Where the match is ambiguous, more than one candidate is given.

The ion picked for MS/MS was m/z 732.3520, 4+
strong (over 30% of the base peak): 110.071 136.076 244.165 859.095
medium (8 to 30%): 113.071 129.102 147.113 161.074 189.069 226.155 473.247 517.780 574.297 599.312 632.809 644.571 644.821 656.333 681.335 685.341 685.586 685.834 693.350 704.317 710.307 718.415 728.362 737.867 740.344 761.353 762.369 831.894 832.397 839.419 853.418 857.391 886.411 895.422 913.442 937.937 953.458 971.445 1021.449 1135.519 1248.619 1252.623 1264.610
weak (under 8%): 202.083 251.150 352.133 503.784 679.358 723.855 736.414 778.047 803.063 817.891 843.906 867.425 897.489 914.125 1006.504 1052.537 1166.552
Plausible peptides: {"GMYPAHLHVELHYNPDVNCGHQGIPK": "99%"}
Modified residues: none | Formula: C130H192N38O36S2 | Monoisotopic mass: 2925.3803 Da | Precursor error: -0.5 ppm | Intensity explained: 61% | Bonds covered: 14 of 25 | Taxon: Akkermansia muciniphila | Precursor neutral mass: 2925.379 Da
Marked peaks:
ion	m/z
Imm-H	110.071
y1-H2O	129.102
Imm-Y	136.076
y1	147.113
a2	161.074
b2	189.069
y2-H2O	226.155
y2	244.165
int(HL)	251.150
b3	352.133
y12++	632.809
y23++++	644.571
y23++++ isotope	644.821
y24++++	685.341
y24++++ isotope	685.586
y24++++ 2nd isotope	685.834
b12++	693.350
y7	736.414
y21+++	803.063
b14++	831.894
b14++ isotope	832.397
y8	839.419
b23+++	857.391
y23+++	859.095
y24+++	913.442
b16++	937.937
y9	953.458
b9	1006.504
y10	1052.537
b11	1248.619
y12	1264.610

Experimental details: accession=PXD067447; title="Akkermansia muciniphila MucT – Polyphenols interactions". Sample source (organism): Akkermansia muciniphila ATCC BAA-835. Sample conditions: strain: MucT (ATCC BAA-835); material: cells; medium: basal medium; treatment: vehicle control; time: 21 h. Digestion of the proteins employed trypsin. The spectra come from Orbitrap Exploris 480, and fragmentation was by HCD.